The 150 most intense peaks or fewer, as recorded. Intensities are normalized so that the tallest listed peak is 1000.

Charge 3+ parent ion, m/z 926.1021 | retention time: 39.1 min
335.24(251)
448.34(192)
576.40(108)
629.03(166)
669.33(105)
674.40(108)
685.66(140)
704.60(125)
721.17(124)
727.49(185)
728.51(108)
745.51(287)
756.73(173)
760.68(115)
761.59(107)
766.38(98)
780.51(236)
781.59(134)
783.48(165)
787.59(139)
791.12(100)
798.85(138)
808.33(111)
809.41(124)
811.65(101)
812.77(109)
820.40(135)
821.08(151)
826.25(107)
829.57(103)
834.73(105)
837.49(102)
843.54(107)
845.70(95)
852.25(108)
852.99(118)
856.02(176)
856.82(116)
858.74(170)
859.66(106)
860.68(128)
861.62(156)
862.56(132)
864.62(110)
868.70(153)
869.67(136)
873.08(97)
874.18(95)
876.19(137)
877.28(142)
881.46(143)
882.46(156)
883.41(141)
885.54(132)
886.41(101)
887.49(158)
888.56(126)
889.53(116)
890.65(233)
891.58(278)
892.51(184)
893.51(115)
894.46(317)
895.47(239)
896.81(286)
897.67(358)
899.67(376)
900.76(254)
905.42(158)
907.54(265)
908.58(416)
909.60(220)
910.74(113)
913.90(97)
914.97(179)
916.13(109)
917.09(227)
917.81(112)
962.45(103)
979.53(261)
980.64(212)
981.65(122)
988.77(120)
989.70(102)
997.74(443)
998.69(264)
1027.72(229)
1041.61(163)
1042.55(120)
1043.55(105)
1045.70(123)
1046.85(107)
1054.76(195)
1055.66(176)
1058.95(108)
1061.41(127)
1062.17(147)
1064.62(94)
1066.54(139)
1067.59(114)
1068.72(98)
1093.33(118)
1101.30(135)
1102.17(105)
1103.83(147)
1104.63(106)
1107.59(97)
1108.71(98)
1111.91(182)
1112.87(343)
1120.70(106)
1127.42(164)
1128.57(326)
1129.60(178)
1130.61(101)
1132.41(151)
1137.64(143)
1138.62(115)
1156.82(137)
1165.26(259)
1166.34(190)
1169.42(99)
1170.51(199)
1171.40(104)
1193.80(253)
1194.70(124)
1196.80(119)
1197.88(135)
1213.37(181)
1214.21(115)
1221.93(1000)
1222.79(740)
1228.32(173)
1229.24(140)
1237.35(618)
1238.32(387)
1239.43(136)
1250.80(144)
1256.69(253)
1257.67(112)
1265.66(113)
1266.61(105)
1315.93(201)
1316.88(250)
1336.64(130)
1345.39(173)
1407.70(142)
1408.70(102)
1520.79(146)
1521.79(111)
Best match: GFVSYDNPVSAQAAIQSM[Oxidation]NGFQIGMK 0.99
Modifications: oxidation on M18
Monoisotopic mass: 2775.2996 Da
Matched intensity: 33%
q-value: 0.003
Organism: Homo sapiens
Neutral mass: 2775.284 Da
Order not fixed by the main ion series: G1-V3, Y5-D6, P8-V9, G24-K26
Assigned peaks: {"335.24": "y3", "448.34": "y4", "576.40": "y5", "780.51": "y7", "894.46": "y8", "1041.61": "y9", "1128.57": "y10", "1256.69": "y11", "856.02": "y16^2", "899.67": "y17^2", "997.74": "y19^2", "1054.76": "y20^2", "1193.80": "y22^2", "1237.35": "y23^2", "669.33": "b6", "783.48": "b7", "979.53": "b9", "1066.54": "b10", "1137.64": "b11", "1265.66": "b12", "1336.64": "b13", "1407.70": "b14", "704.60": "b14^2", "1520.79": "b15", "868.70": "b17^2", "1027.72": "b20^2", "1101.30": "b21^2", "1165.26": "b22^2", "1221.93": "b23^2", "766.38": "b7-NH3", "962.45": "b9-NH3", "781.59": "y7+i", "1042.55": "y9+i", "1067.59": "b10+i", "1129.60": "y10+i", "1138.62": "b11+i", "1257.67": "y11+i", "1266.61": "b12+i", "1408.70": "b14+i", "1521.79": "b15+i"}

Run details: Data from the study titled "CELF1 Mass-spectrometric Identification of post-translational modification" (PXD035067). The biological source of the sample is Homo sapiens. Sample conditions: strain: MCF-10A; material: cells, GFP-CELF1 immunoprecipitate gel band; genotype: overexpression of GFP-tagged wild-type CELF1; extract: trypsin digest. The digestion used trypsin. Mass spectrometer Orbitrap Fusion Lumos, fragmentation CID. MS2 resolution: low (0.5 m/z tolerance).